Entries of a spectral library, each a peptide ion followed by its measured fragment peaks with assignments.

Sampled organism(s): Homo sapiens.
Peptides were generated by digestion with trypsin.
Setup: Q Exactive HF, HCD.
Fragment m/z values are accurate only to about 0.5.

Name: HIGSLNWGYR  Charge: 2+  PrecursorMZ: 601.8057
129.10	2	?
138.05	5	?
147.09	1	?
158.02	3	y1-NH3+
159.13	2	?
171.19	3	?
173.19	6	?
175.09	9	y1+
178.10	15	?
199.14	3	?
201.15	5	?
206.26	3	?
218.21	2	?
223.13	66	a2+
224.19	3	?
228.17	1	?
234.17	1	?
240.24	2	?
251.14	18	b2+
252.20	1	?
290.15	5	b3-H2O+
308.24	2	?
314.23	3	?
315.19	2	?
321.21	2	?
338.13	1	?
341.16	1	?
372.27	1	?
377.30	2	?
378.17	2	?
395.20	4	?
430.82	1	?
523.07	1	?
530.16	1	?
531.09	1	?
537.94	1	?
539.98	2	?
547.25	2	?
564.31	3	y4-NH3+
581.26	4	y4+
583.39	2	?
584.44	2	?
592.89	2	parent-H2O++
626.40	1	?
644.38	2	?
678.32	2	y5-NH3+
695.27	3	y5+
696.18	2	y5+ M+1
711.55	2	?
761.24	2	?
808.45	3	?
848.51	2	?
895.44	6	y7+
934.49	4	y8-H2O+
935.52	4	?
936.36	1	?
952.45	100	y8+
953.40	21	y8+ M+1
1003.39	2	?
1048.07	2	?
1065.48	35	y9+
1066.45	9	y9+ M+1
1075.58	2	?
1105.61	1	?
Probability correct: 99%

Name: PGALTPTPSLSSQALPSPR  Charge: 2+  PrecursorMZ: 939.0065
129.15	4	?
155.10	26	b2+
157.12	4	y1-H2O+
171.18	6	?
181.20	5	?
183.08	4	?
185.07	8	?
197.08	4	?
198.16	7	a3+
199.17	9	?
212.24	4	?
226.10	73	b3+
227.21	5	?
238.10	4	?
255.24	7	?
256.26	4	?
264.06	9	?
268.23	4	?
272.26	6	y2+
282.18	8	?
286.18	3	?
299.32	3	?
309.12	5	?
311.24	28	a4+
325.20	5	?
327.20	9	?
339.28	18	b4+
350.16	6	?
351.22	4	?
367.18	3	?
368.12	4	?
383.23	3	?
412.26	6	a5+
422.31	16	b5-H2O+
438.20	5	y4-H2O+
439.27	6	y4-NH3+
440.28	8	b5+
456.21	22	y4+
556.32	4	?
569.38	5	y5+
620.30	4	?
640.25	4	y6+
768.44	5	y7+
784.44	3	?
855.53	5	y8+
921.47	3	?
942.49	13	y9+
943.51	5	y9+ M+1
982.54	4	?
1055.68	5	y10+
1142.61	4	y11+
1221.72	4	y12-H2O+
1239.64	51	y12+
1240.71	11	y12+ M+1
1296.72	4	?
1340.70	9	y13+
1393.73	10	a15+
1415.67	6	?
1419.75	11	y14-H2O+
1420.77	5	?
1437.71	100	y14+
1438.77	26	y14+ M+1
1495.00	4	?
1538.82	3	y15+
Probability correct: 99%

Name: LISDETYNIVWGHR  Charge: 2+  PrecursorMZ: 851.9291
129.15	22	?
136.14	42	imm Y
147.14	15	?
157.16	15	y1-H2O+
175.15	78	y1+
183.07	16	?
185.12	17	?
199.28	100	a2+
203.09	33	?
204.18	26	?
227.25	31	b2+
228.16	16	?
237.26	15	?
240.25	16	?
244.13	27	?
245.06	22	?
249.17	16	?
252.10	15	?
262.22	17	?
284.04	16	?
312.38	19	?
313.44	19	?
332.20	22	?
339.17	16	?
341.22	32	?
346.16	15	?
348.33	16	?
352.12	16	y3-NH3+
358.11	15	?
369.25	53	y3+
391.20	15	?
405.26	15	?
415.18	29	?
428.94	22	?
445.29	25	?
454.43	15	?
459.14	17	?
480.40	15	?
491.02	15	?
495.33	15	?
538.37	28	?
546.28	17	?
555.17	68	y4+
594.48	16	?
621.12	16	?
637.35	18	y5-NH3+
654.41	49	y5+
700.27	26	?
707.14	23	?
740.41	16	?
767.40	40	y6+
770.09	19	?
778.49	15	?
787.34	40	?
790.32	16	?
816.20	16	?
864.54	16	?
881.51	63	y7+
1044.53	52	y8+
1145.52	43	y9+
1248.66	28	?
1274.60	29	y10+
1389.78	23	y11+
1476.66	44	y12+
Probability correct: 99%

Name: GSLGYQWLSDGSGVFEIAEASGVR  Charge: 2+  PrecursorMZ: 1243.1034
129.23	17	?
136.12	42	imm Y
159.12	22	imm W
175.15	37	y1+
183.11	25	?
201.21	22	?
211.26	22	?
240.16	19	b3-H2O+
258.10	17	b3+
263.14	22	?
272.21	17	?
278.14	28	?
286.50	20	?
287.27	20	?
292.04	26	?
315.11	25	b4+
331.13	15	y3+
341.67	16	?
349.10	20	?
369.12	19	?
379.30	19	?
383.23	15	?
396.23	17	?
398.29	20	?
405.15	23	?
407.17	25	?
408.16	16	?
418.21	15	y4+
421.32	17	?
424.30	22	?
426.16	16	?
433.30	18	?
454.25	22	?
458.24	15	?
468.31	15	?
478.26	16	b5+
479.19	15	?
486.41	15	?
489.20	31	y5+
490.21	19	?
494.40	19	?
518.23	22	?
523.26	21	?
525.23	18	?
539.23	15	?
570.39	46	?
577.20	15	?
588.29	19	b6-H2O+
606.51	15	?
618.26	17	y6+
669.27	16	?
689.33	37	y7+
690.18	15	y7+ M+1
802.48	27	y8+
857.44	56	?
858.24	30	?
887.50	15	b8-H2O+
931.51	21	y9+
1078.51	40	y10+
1234.61	30	y12+
1296.47	22	?
1378.66	100	y14+
1379.63	21	y14+ M+1
1580.67	17	y16+
Probability correct: 99%